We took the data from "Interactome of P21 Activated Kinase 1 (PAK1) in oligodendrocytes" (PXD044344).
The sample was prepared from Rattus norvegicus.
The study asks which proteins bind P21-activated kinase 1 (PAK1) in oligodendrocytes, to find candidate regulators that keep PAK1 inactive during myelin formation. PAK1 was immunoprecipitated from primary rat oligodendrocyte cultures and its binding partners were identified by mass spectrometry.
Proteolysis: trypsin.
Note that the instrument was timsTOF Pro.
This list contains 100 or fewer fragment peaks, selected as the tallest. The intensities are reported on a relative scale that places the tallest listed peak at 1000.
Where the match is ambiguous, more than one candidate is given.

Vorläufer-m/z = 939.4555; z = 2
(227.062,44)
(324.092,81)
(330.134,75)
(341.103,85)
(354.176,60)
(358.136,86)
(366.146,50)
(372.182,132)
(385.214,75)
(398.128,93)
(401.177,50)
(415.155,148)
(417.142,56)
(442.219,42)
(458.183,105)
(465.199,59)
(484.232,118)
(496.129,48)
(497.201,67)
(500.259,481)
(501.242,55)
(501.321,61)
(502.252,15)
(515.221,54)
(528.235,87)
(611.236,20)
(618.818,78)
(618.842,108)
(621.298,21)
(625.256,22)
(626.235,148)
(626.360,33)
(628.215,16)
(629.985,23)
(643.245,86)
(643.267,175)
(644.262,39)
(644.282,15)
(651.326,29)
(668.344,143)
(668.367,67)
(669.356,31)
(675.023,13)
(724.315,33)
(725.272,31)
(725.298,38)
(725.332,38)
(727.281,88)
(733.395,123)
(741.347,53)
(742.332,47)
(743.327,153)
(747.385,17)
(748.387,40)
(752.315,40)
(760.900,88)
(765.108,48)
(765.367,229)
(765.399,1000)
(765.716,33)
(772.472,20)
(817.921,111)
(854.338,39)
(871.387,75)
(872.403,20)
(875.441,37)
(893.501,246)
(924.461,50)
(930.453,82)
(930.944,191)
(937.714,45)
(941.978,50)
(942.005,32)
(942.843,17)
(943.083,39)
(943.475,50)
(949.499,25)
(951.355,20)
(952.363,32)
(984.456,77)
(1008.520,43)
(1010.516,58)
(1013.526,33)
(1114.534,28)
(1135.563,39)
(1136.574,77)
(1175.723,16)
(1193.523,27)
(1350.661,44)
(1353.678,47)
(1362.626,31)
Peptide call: [Acetyl]-SNNGLDVQDKPPAPPMR
Chance of being right: 99%
Modifications: acetylation on the N-terminus
Theoretical neutral mass: 1876.9101 Da
Error: -7.3 ppm
Share of listed intensity explained: 55%
Neutral mass: 1876.896 Da
Fragment ions: 227.06 b2-NH3; 330.13 a3; 341.10 b3-NH3; 358.14 b3; 372.18 internal QDK; 398.13 b4-NH3; 415.16 b4; 458.18 internal DVQD; 500.26 y4; 528.24 b5; 625.26 b6-H2O; 626.24 b6-NH3; 643.27 b6; 651.33 y6-NH3; 668.34 y6; 724.32 b7-H2O; 725.30 b7-NH3; 742.33 b7; 748.39 y7-NH3; 760.90 y14^2; 765.40 y7; 817.92 y15^2; 893.50 y8; 930.45 parent-H2O^2; 930.94 parent-NH3^2; 1008.52 y9; 1136.57 y10; 1193.52 b11-NH3; 1350.66 y12